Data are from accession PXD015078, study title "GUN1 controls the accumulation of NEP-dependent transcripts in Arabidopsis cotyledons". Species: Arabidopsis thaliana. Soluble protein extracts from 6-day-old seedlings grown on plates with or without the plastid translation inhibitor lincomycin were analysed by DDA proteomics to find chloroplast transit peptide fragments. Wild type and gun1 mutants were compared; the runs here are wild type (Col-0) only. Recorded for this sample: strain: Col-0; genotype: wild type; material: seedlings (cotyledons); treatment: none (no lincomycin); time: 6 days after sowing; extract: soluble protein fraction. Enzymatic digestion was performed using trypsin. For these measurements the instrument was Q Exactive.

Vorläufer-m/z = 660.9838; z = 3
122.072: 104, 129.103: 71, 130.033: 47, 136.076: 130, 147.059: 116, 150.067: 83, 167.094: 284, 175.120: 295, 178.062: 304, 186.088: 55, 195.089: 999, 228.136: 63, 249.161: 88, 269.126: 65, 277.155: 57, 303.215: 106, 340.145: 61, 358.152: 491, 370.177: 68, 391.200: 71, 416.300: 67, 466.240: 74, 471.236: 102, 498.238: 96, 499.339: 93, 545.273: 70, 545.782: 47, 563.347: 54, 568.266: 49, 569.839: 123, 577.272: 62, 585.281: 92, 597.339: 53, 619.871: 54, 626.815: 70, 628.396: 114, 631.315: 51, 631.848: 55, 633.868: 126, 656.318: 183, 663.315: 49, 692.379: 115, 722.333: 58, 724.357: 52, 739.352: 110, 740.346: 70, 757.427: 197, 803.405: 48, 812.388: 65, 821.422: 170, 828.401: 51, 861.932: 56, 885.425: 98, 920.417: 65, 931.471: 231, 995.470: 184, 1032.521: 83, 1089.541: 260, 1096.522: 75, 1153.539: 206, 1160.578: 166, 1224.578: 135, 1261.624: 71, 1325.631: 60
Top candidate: GHYLNATAGTC[Propionamide]EEM[Oxidation]IKR (prob. 45%); or GHYLNATAGTC[Propionamide]EEM[Oxidation]LKR (prob. 45%)
These differ only by I and L, which have the same mass.
Identified fragments for the first candidate:
y1+ +R	175.120
y2+ +K	303.215
y3+ +I	416.300
y5+ +EM[Oxidation]	692.379
y6+ +E	821.422
y7+ +C[Propionamide]	995.470
y7++	498.238
y8+ +T	1096.522
y9+ +G	1153.539
y9++	577.272
y10+ +A	1224.578
y11+ +T	1325.631
y11++	663.315
b2+ +GH	195.089
b3+ +Y	358.152
b4+ +L	471.236
b5+ +N	585.281
b6+ +A	656.318
b8+ +TA	828.401
b9+ +G	885.425
y4-CH4SO+	499.339
y6-CH4SO+	757.427
y6-H2O+	803.405
y7-CH4SO+	931.471
y7-CH4SO++	466.240
y8-CH4SO+	1032.521
y9-CH4SO+	1089.541
y9-CH4SO++	545.273
y9-H2O++	568.266
y10-CH4SO+	1160.578
y11-CH4SO+	1261.624
y11-CH4SO++	631.315
b3-H2O+	340.145
b7-H2O+	739.352
b7-NH3+	740.346
b7-H2O++	370.177
a2+	167.094
internal NA	186.088
internal LN	228.136
internal YL-CO	249.161
internal YL	277.155
internal YLN	391.200
immonium Y	136.076